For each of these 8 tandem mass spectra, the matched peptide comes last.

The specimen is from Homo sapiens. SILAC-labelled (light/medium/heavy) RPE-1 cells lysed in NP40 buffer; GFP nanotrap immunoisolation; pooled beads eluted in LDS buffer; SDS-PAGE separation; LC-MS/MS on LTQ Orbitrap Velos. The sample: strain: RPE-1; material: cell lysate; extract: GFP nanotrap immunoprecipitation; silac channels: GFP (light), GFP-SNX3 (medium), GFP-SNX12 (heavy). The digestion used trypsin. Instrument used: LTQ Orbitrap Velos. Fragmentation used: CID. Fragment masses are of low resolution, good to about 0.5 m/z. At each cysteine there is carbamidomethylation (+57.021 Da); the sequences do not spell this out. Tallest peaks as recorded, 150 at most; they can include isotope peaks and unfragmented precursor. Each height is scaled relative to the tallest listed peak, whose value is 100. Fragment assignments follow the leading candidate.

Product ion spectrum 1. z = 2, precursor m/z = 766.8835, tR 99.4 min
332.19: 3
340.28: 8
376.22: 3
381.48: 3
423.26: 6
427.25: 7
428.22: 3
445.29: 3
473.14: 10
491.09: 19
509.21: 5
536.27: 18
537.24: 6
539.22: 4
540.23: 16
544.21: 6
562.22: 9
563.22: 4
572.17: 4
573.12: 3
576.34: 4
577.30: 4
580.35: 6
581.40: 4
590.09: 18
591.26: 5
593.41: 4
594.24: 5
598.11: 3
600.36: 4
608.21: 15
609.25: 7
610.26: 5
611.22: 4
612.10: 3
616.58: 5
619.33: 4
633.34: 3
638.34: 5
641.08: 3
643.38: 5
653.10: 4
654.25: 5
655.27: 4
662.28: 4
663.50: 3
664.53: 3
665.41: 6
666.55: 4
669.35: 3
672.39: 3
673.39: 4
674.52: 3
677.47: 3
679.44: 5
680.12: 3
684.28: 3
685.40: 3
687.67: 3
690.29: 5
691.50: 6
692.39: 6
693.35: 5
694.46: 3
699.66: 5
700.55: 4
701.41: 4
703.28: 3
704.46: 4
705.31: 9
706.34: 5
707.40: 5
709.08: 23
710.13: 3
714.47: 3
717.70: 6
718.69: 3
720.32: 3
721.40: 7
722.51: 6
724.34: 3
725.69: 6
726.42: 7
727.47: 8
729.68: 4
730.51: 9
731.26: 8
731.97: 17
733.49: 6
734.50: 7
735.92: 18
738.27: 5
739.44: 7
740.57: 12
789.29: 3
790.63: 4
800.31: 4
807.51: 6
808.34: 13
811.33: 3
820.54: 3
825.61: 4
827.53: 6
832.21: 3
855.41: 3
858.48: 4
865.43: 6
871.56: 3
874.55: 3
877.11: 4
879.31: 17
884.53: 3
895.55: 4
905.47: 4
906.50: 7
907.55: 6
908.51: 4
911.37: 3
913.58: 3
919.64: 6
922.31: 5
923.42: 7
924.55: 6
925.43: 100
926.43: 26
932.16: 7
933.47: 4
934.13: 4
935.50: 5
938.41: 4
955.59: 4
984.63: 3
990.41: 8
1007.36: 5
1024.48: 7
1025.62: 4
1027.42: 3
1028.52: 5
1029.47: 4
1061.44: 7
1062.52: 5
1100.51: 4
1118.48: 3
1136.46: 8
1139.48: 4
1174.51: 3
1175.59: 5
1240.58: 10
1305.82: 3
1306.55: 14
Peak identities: y3 at 423.26 | y4 at 536.27 | y5 at 665.41 | y7 at 925.43 | y8 at 1024.48 | y10 at 1240.58 | b4 at 509.21 | b5 at 608.21 | b4-H2O at 491.09 | b5-H2O at 590.09 | y4 iso1 at 537.24 | b5-H2O iso1 at 591.26 | b5 iso1 at 609.25 | y7 iso1 at 926.43 | y8 iso1 at 1025.62
Putative peptide: EYTDVYPEIIER[Label:13C(6)] (98%)
Mass error: +1.5 ppm; Matched intensity: 26%; Neutral mass: 1531.752 Da; Residues the ladder does not order: E1-Y2, T3-D4, Y6-P7, I10-R12

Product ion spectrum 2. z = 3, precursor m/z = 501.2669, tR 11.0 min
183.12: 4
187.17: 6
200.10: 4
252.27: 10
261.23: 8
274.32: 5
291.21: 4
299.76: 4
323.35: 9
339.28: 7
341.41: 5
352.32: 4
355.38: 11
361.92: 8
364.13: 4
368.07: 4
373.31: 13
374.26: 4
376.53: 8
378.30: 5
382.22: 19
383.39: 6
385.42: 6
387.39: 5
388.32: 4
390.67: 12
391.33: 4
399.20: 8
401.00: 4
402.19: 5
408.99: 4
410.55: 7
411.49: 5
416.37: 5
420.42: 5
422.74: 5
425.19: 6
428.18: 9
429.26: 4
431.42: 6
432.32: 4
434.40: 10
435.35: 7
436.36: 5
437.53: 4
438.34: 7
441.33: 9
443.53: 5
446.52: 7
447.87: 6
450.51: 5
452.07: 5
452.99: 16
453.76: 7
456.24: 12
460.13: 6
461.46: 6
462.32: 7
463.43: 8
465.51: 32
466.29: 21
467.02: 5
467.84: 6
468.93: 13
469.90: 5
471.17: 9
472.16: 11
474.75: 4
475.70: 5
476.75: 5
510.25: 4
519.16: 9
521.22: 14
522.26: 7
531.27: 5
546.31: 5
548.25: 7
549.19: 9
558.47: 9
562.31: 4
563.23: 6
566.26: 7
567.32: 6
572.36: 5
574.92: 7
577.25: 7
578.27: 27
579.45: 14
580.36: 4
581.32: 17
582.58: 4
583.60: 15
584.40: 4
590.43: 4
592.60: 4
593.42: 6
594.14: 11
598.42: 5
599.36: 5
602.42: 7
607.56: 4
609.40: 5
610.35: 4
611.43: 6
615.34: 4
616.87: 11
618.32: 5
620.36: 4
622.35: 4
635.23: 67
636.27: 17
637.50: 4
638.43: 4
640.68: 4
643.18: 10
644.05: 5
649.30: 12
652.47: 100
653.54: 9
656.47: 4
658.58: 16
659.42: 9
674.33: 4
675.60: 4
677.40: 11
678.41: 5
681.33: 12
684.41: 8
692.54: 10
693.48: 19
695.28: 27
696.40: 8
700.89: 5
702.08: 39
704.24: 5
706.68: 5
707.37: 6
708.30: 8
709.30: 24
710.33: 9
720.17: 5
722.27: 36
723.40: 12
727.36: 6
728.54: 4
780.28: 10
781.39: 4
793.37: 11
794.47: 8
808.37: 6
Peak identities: y5 at 521.22 | y6 at 578.27 | y7 at 635.23 | y8 at 722.27 | y9 at 793.37 | y14²⁺ at 702.08 | b6 at 709.30 | b7 at 780.28 | b7²⁺ at 390.67 | b8²⁺ at 434.40 | b12-H2O²⁺ or y12-H2O²⁺ at 581.32 | y7 iso1 at 636.27 | b6 iso1 at 710.33 | y8 iso1 at 723.40 | b7 iso1 at 781.39
Putative peptide: VSK[Label:13C(6)15N(2)]QEEASGGPTAPK[Label:13C(6)15N(2)] (99%)
Mass error: +2.3 ppm; Matched intensity: 23%; Organism: Homo sapiens; Neutral mass: 1500.779 Da; Residues the ladder does not order: S2-E6, P11-K15

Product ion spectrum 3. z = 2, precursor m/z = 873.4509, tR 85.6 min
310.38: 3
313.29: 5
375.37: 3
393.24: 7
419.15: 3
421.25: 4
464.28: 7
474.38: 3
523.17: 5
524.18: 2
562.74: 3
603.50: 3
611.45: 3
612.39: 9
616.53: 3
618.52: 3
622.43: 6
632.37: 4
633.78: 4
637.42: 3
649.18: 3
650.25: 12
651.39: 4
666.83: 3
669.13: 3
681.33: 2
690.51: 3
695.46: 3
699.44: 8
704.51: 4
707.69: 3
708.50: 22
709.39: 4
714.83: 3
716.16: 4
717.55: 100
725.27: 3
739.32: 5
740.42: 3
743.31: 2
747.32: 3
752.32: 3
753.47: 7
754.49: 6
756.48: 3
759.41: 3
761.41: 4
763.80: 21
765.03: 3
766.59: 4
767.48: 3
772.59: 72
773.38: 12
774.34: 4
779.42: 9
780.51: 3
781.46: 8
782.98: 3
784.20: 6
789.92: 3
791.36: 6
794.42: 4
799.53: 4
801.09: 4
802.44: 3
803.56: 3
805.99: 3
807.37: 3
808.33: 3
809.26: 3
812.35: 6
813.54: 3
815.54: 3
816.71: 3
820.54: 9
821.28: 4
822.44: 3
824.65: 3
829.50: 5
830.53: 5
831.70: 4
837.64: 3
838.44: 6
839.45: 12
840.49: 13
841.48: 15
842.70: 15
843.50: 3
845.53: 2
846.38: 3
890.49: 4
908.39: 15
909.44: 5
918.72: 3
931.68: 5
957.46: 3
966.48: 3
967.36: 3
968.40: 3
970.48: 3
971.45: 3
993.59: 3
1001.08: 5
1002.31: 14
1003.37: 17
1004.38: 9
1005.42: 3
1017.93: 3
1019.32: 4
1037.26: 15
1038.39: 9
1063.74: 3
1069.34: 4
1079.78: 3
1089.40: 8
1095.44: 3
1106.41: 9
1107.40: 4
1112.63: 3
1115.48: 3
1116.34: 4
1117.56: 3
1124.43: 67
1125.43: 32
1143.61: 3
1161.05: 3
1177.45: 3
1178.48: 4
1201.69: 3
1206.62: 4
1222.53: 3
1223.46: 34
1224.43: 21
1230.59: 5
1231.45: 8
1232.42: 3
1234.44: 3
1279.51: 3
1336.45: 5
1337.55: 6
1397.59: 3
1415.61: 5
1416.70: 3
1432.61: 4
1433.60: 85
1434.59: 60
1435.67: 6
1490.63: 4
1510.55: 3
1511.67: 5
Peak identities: y4 at 464.28 | y5 at 650.25 | y6 at 779.42 | y7 at 908.39 | y8 at 1037.26 | y9 at 1124.43 | y10 at 1223.46 | y10²⁺ at 612.39 | y12 at 1433.60 | y12²⁺ at 717.55 | b5 at 523.17 | b8 at 838.44 | b9 at 967.36 | b13 at 1490.63 | y9-H2O at 1106.41 | y12-H2O at 1415.61 | y12-H2O²⁺ at 708.50 | y13-H2O²⁺ at 772.59 | b5 iso1 at 524.18 | y5 iso1 at 651.39 | y6 iso1 at 780.51 | y7 iso1 at 909.44 | y8 iso1 at 1038.39 | y9 iso1 at 1125.43 | y10 iso1 at 1224.43 | y12 iso1 at 1434.59
Putative peptide: ALQPIVSEEEWAHTK[Label:13C(6)15N(2)] (99%)
Mass error: -0.2 ppm; Matched intensity: 52%; Organism: Homo sapiens; Neutral mass: 1744.887 Da; Residues the ladder does not order: A1-Q3, P4-I5, A12-H13, T14-K15

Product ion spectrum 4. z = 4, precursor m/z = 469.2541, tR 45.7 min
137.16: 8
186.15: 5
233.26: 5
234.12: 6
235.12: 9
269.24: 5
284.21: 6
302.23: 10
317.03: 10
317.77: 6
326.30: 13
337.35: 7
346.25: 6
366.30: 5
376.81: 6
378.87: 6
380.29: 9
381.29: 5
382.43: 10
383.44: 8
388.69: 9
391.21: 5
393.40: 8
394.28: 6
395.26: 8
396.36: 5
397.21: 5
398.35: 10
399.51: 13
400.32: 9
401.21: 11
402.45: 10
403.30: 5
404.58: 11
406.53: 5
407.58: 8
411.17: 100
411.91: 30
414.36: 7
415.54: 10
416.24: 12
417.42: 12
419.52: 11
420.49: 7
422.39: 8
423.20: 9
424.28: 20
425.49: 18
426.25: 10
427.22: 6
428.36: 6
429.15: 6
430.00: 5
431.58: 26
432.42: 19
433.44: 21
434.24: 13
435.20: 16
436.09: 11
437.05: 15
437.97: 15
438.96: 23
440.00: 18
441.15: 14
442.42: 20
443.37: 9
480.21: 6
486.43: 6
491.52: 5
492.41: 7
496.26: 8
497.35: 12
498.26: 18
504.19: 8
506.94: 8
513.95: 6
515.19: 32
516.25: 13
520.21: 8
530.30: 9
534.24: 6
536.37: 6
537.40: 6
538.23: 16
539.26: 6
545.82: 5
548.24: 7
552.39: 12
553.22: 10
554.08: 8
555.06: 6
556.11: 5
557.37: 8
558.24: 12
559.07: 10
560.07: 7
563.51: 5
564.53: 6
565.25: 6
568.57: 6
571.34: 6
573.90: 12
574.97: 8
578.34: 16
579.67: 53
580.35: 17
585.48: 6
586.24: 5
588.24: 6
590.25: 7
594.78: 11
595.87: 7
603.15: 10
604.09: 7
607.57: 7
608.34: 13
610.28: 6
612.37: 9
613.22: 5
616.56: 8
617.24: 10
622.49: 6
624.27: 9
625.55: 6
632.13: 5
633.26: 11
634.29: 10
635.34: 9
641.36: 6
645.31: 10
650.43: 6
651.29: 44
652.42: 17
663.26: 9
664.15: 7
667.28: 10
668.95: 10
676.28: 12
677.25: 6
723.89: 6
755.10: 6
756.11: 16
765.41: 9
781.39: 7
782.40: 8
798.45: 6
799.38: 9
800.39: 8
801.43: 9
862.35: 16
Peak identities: y2 at 302.23 | y3 at 401.21 | y5 at 651.29 | y6 at 765.41 | y7 at 862.35 | y13²⁺ at 756.11 | y15³⁺ at 579.67 | b2 at 235.12 | b5 at 548.24 | b6 at 663.26 | b7 at 799.38 | b9²⁺ at 506.94 | b11²⁺ at 612.37 | b12²⁺ at 668.95 | y4 or y9²⁺ at 538.23 | y5 iso1 at 652.42
Putative peptide: HPELADK[Label:13C(6)15N(2)]NVPNLHVM[Oxidation]K[Label:13C(6)15N(2)] (99%)
Mass error: +1.2 ppm; Matched intensity: 16%; Neutral mass: 1872.987 Da; Residues the ladder does not order: L4-A5, N8-V9, M15-K16

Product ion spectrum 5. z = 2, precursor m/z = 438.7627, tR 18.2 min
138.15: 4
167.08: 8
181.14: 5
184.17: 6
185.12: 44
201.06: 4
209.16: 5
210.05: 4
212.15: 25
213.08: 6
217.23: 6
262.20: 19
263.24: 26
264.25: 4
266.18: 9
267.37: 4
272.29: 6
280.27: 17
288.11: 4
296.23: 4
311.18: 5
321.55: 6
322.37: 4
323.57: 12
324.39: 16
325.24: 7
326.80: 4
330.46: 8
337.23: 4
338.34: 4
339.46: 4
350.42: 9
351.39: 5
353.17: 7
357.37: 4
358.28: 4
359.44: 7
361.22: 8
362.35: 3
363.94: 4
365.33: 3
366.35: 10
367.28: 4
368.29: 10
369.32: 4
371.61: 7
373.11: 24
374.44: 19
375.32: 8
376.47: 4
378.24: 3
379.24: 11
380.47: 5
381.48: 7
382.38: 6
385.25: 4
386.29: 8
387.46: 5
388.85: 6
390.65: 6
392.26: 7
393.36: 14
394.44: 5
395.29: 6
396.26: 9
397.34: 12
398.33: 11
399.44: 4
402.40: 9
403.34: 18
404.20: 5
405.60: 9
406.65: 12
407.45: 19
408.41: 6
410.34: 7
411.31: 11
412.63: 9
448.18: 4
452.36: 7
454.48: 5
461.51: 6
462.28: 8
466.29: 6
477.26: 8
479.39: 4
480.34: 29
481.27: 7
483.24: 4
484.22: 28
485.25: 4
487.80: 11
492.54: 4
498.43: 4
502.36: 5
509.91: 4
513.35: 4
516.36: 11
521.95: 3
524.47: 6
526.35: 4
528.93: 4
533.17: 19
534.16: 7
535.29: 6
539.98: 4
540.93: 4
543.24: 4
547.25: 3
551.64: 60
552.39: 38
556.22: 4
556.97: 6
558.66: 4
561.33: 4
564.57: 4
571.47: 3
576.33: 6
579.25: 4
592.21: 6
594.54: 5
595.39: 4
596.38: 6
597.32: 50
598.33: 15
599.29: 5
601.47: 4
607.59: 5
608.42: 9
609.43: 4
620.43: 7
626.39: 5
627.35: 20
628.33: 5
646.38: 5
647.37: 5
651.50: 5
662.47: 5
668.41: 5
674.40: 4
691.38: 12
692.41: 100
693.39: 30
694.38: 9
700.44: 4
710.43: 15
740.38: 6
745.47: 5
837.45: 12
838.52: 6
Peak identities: y1 at 185.12 | y3 at 397.34 | y4 at 484.22 | y5 at 597.32 | b2 at 280.27 | b3 at 393.36 | b4 at 480.34 | b6 at 692.41 | y1-H2O at 167.08 | y3-H2O at 379.24 | y4-H2O at 466.29 | y6-H2O at 745.47 | b2-H2O at 262.20 | b2-NH3 at 263.24 | b4-H2O at 462.28 | b6-H2O at 674.40 | a3 at 365.33 | b3 iso1 at 394.44 | b4 iso1 at 481.27 | y4 iso1 at 485.25 | y5 iso1 at 598.33 | b6 iso1 at 693.39
Putative peptide: LR[Label:13C(6)15N(4)]ISPDR[Label:13C(6)15N(4)] (99%)
Mass error: +1.9 ppm; Matched intensity: 32%; Organism: Homo sapiens; Neutral mass: 875.511 Da; Residues the ladder does not order: L1-R2, P5-D6

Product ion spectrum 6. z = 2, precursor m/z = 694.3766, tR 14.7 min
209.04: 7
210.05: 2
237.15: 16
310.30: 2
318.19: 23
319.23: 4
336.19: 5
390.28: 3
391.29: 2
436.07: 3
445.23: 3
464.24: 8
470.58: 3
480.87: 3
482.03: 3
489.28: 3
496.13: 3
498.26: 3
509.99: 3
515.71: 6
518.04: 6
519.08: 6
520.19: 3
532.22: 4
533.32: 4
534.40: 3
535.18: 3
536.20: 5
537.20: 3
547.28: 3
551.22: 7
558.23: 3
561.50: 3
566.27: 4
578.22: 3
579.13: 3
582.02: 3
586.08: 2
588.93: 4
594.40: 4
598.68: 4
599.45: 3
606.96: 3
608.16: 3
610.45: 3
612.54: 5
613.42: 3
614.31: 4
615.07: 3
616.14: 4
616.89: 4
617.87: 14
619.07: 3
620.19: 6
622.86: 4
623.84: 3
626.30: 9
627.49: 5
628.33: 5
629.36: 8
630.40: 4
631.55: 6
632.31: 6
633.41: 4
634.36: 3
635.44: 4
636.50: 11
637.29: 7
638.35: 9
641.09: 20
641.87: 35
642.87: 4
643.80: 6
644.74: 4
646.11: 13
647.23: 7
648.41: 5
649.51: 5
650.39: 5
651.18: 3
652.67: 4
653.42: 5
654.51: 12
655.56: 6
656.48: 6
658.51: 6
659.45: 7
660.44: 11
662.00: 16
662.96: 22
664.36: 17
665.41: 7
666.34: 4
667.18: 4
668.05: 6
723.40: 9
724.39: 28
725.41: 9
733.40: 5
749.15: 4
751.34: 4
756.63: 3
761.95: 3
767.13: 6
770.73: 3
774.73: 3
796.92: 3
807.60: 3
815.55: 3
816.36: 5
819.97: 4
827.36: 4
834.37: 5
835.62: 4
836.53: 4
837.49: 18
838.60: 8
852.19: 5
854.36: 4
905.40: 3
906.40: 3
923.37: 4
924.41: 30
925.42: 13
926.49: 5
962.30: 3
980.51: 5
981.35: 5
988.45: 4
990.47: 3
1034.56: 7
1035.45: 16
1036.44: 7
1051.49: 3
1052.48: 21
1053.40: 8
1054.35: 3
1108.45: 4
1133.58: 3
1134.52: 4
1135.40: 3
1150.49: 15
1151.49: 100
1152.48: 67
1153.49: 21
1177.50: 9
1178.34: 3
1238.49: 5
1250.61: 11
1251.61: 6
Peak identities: y4 at 536.20 | y6 at 724.39 | y7 at 837.49 | y8 at 924.41 | y9 at 1052.48 | y10 at 1151.49 | y11 at 1250.61 | y11²⁺ at 626.30 | b2 at 237.15 | b3 at 336.19 | b4 at 464.24 | b5 at 551.22 | b6 at 664.36 | b7 at 751.34 | b9 at 980.51 | b10 at 1108.45 | y9-NH3 at 1035.45 | y10-H2O at 1133.58 | y10-NH3 at 1134.52 | b3-H2O at 318.19 | b7-H2O at 733.40 | b8-H2O at 834.37 | a7 at 723.40 | b6 iso1 at 665.41 | y6 iso1 at 725.41 | y7 iso1 at 838.60 | y8 iso1 at 925.42 | y9-NH3 iso1 at 1036.44 | y9 iso1 at 1053.40 | y10-NH3 iso1 at 1135.40 | y10 iso1 at 1152.48 | y11 iso1 at 1251.61
Putative peptide: HVVQSISTQQEK[Label:2H(4)] (99%)
Mass error: -1.3 ppm; Matched intensity: 43%; Organism: Homo sapiens; Neutral mass: 1386.739 Da; Residues the ladder does not order: E11-K12

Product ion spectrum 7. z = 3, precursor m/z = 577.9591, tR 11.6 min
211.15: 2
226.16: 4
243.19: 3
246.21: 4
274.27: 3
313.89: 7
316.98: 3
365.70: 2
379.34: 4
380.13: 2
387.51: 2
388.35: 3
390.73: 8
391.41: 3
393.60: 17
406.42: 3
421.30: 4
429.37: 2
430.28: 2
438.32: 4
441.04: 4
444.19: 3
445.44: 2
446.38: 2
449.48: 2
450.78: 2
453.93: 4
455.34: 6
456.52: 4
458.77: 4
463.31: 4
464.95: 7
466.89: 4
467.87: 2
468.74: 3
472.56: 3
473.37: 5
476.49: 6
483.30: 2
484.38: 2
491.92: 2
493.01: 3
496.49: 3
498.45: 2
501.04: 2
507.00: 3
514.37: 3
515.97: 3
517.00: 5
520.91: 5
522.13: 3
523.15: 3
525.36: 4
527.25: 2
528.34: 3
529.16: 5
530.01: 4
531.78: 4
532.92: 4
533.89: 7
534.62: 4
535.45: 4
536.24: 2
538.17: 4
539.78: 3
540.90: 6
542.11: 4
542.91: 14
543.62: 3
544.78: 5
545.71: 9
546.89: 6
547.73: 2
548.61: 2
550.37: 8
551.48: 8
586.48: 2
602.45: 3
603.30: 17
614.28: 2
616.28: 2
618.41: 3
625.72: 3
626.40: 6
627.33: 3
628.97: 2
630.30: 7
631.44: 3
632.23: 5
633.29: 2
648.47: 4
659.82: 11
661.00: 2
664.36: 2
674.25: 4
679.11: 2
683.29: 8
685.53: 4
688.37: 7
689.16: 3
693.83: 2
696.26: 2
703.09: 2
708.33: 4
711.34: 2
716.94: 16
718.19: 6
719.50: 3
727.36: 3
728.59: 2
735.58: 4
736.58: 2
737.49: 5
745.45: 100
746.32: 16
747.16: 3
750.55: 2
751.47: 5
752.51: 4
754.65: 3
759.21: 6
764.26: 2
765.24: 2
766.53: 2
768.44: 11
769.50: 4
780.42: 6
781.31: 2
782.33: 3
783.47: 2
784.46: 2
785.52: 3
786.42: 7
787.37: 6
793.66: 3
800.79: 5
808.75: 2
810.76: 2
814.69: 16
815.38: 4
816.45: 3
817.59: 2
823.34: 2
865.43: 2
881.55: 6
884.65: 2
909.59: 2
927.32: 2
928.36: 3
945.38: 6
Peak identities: y13²⁺ at 603.30 | y14²⁺ at 659.82 | y16²⁺ at 716.94 | y17²⁺ at 745.45 | b2 at 243.19 | b6 at 527.25 | b7 at 614.28 | b13-H2O²⁺ at 542.91
Putative peptide: NQGGGLSSSGAGEGQGPK[Label:13C(6)15N(2)]K[Label:13C(6)15N(2)] (99%)
Mass error: +2.1 ppm; Matched intensity: 23%; Organism: Homo sapiens; Neutral mass: 1730.855 Da; Residues the ladder does not order: N1-Q2, S8-K19

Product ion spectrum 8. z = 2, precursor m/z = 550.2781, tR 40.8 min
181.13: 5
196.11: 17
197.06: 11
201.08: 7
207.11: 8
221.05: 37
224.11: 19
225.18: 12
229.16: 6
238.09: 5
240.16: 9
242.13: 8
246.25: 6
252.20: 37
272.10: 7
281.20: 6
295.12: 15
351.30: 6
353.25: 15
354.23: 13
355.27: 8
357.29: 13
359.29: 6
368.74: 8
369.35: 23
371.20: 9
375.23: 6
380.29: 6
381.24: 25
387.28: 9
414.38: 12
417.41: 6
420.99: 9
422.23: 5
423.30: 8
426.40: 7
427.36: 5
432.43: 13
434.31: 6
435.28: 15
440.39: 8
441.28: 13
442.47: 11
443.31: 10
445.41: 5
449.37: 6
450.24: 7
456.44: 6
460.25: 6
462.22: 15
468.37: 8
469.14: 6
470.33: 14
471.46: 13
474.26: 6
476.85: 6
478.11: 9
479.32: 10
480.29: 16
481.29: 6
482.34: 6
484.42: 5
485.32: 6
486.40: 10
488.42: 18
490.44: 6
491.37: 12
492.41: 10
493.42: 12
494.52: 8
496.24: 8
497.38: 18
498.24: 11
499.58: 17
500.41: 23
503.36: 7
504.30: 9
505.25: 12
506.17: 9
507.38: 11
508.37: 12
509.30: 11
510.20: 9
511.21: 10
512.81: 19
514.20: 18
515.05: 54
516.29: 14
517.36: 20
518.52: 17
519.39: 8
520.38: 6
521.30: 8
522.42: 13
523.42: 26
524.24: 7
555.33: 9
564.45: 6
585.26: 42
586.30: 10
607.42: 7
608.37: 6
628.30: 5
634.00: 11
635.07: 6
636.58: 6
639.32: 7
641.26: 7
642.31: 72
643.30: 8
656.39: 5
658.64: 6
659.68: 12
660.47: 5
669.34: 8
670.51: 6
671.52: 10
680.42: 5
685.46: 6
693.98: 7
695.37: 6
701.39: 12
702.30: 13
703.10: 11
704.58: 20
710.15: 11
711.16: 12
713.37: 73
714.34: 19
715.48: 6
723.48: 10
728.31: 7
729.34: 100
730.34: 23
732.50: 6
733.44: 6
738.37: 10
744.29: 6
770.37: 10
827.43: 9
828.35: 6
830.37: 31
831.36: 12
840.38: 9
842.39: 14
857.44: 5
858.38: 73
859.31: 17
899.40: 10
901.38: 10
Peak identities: y1 at 181.13 | y2 at 252.20 | y3 at 381.24 | y5 at 585.26 | y6 at 642.31 | y7 at 729.34 | y8 at 858.38 | b2 at 242.13 | b3 at 371.20 | y4-NH3 at 511.21 | y8-H2O at 840.38 | b2-H2O at 224.11 | b3-H2O at 353.25 | b4-NH3 at 441.28 | b7-NH3 at 702.30 | b8-H2O at 830.37 | b9-H2O at 901.38 | y5 iso1 at 586.30 | y6 iso1 at 643.30 | y7 iso1 at 730.34 | y8 iso1 at 859.31
Putative peptide: QLESGGFEAR[Label:13C(6)] (99%)
Mass error: +1.4 ppm; Matched intensity: 29%; Organism: Homo sapiens; Neutral mass: 1098.542 Da; Residues the ladder does not order: Q1-L2, G6-F7